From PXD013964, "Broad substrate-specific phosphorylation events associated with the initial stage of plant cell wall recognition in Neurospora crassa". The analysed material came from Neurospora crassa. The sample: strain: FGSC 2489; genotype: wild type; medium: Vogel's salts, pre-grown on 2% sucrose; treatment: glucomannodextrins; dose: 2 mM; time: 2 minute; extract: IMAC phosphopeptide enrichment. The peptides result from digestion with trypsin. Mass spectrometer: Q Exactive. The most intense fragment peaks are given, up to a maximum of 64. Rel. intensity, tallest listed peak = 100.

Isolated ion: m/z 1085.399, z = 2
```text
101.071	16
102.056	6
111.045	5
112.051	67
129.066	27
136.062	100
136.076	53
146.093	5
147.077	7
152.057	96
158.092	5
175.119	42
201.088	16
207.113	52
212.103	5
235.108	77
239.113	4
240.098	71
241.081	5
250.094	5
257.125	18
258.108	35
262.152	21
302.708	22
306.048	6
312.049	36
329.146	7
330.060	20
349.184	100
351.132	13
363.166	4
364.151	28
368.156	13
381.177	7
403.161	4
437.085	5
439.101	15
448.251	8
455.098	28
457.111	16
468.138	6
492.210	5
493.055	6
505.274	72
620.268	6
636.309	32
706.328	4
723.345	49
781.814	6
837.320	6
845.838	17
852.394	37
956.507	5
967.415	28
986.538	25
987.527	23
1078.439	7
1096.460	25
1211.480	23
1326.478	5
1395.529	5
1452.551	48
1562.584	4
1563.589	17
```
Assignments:
175.119  y1
262.152  y2
349.184  y3
448.251  y4
505.274  y5
636.309  y6
723.345  y7
852.394  y8
967.415  y9
1096.460  y10
1211.480  y11
235.108  b2
364.151  b3
492.210  b4
620.268  b5
158.092  y1-NH3
1078.439  y10-H2O
1395.529  y13-H3PO4
1452.551  y14-H3PO4
207.113  a2
201.088  internal AE
240.098  internal EQ-H2O
257.125  internal QQ
258.108  internal EQ
329.146  internal AEQ
101.071  imm(Q)
102.056  imm(E)
136.076  imm(Y)
Candidates:
1. YAEQQGS(ph)DDEDESMGVSSR (confidence 99%)
Mods: phosphorylation on S7
Calculated monoisotopic mass: 2168.7842 Da
Bonds covered: 15 of 18
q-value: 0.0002
Protein: Casein kinase II subunit beta-1 (ckb-1, Q8TG12)
Location: 285-303